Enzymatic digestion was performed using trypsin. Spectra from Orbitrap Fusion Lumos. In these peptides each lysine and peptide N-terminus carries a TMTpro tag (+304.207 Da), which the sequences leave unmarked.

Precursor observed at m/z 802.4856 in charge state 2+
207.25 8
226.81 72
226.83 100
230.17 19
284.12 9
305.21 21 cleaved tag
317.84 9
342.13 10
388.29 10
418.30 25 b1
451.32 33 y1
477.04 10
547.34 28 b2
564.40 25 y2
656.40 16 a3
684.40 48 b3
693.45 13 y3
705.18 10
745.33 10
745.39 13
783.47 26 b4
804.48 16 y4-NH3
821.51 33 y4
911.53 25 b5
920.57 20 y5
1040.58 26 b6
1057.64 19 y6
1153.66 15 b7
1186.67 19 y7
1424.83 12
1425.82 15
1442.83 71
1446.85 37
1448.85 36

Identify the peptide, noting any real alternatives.
  IEHVQELK	99%

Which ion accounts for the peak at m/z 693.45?
m/z 693.45 is identified as y3, representing the last 3 residues (ELK), charge 1+.

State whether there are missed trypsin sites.
Missed cleavages: none.

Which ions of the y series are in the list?
y1, y2, y3, y4, y5, y6 and y7.

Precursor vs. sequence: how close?
The error is -1.5 ppm relative to the theoretical m/z of 802.4868.